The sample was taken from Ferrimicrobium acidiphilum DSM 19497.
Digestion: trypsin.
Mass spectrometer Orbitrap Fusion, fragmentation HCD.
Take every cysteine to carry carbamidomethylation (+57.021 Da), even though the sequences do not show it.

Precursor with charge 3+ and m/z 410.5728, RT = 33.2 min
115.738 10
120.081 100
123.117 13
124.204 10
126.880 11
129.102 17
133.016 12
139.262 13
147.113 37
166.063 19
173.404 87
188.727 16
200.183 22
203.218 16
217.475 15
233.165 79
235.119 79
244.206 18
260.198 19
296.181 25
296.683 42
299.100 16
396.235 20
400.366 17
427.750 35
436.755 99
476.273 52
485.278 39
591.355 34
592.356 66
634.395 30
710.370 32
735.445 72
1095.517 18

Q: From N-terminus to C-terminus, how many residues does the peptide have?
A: Residue count: 11.

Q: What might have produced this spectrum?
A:
1) LFPHTFGGIIK - 0.99

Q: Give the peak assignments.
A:
120.081 → imm F
129.102 → y1-H2O
147.113 → y1
233.165 → a2
235.119 → int. PH
260.198 → y2
427.750 → y8-H2O 2+
436.755 → y8 2+
476.273 → y9-H2O 2+
485.278 → y9 2+
634.395 → y6
735.445 → y7

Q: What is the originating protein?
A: DUF1634 domain-containing protein (FEAC_19260, A0A0D8FT74), residues 72 to 82.

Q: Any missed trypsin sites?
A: Missed cleavages: none.

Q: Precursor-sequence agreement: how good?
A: The m/z should be 410.5729 in theory, so the error is -0.2 ppm.